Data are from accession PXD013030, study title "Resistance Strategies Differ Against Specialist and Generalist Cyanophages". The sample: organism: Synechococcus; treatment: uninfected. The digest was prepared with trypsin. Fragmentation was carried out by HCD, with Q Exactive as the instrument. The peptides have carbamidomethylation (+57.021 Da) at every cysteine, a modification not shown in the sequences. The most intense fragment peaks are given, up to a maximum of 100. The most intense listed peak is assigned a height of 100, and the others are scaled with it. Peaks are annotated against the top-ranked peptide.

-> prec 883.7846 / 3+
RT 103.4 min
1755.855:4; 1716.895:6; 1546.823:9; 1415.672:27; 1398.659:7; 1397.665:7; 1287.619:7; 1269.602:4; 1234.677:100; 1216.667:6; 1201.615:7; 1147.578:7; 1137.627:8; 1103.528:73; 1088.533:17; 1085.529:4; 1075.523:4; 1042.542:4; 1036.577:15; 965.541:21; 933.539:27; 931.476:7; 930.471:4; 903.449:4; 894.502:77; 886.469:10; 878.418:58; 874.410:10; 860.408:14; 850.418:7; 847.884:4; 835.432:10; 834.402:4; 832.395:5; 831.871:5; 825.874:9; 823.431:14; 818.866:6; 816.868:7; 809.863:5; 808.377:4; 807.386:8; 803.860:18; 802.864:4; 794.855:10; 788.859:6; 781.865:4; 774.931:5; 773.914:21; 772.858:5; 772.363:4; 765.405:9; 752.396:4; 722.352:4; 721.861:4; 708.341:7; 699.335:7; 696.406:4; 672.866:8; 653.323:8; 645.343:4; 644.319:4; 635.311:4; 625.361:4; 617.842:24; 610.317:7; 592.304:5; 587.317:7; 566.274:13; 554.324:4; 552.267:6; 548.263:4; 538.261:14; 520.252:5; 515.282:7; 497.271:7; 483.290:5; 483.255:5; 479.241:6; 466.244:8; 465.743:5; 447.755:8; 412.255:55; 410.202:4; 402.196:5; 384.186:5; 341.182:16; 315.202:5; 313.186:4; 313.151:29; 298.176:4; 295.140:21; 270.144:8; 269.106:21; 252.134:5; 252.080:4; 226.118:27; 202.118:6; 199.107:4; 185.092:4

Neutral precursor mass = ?
Multiplying (m/z − 1.00728) by 3 gives a neutral mass of 2648.332 Da.

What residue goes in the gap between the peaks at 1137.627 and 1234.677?
The step is 97.050; proline (P) has residue mass 97.053 and matches it.

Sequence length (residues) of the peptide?
A total of 28 residues.

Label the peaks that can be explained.
315.20 -> y3, 412.26 -> y4, 483.29 -> y5, 554.32 -> y6, 625.36 -> y7, 313.19 -> y7(2+), 696.41 -> y8, 894.50 -> y10, 447.76 -> y10(2+), 965.54 -> y11, 1036.58 -> y12, 1137.63 -> y13, 1234.68 -> y14, 617.84 -> y14(2+), 1546.82 -> y17, 773.91 -> y17(2+), 886.47 -> y19(2+), 1042.54 -> y23(2+), 269.11 -> b2, 479.24 -> b4, 566.27 -> b5, 807.39 -> b8, 878.42 -> b9, 1103.53 -> b11, 552.27 -> b11(2+), 1287.62 -> b13, 1415.67 -> b14, 708.34 -> b14(2+), 1755.86 -> b18, 298.18 -> y3-NH3, 1216.67 -> y14-H2O, 672.87 -> y15-H2O(2+), 765.41 -> y17-NH3(2+), 548.26 -> b5-H2O, 860.41 -> b9-H2O, 1085.53 -> b11-H2O, 1269.60 -> b13-H2O, 635.31 -> b13-H2O(2+), 1397.67 -> b14-H2O, 1398.66 -> b14-NH3, 699.34 -> b14-H2O(2+), 834.40 -> b17-NH3(2+), 1075.52 -> b23-NH3(2+), 850.42 -> a9, 185.09 -> int SP, 199.11 -> int PT, 226.12 -> int PQ, 252.13 -> int PTA-H2O, 270.14 -> int PTA, 295.14 -> int QPS-H2O, 313.15 -> int QPS, 341.18 -> int PTAA, 384.19 -> int SAPQ, 410.20 -> int PQPS, 483.26 -> int PTAAAA, 538.26 -> int PQPSQ

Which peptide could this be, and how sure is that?
MHPISPGSAPQPSQPTAAPTAAAAPPAK - confident

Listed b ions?
b2, b4, b5, b8, b9, b11, b13, b14 and b18.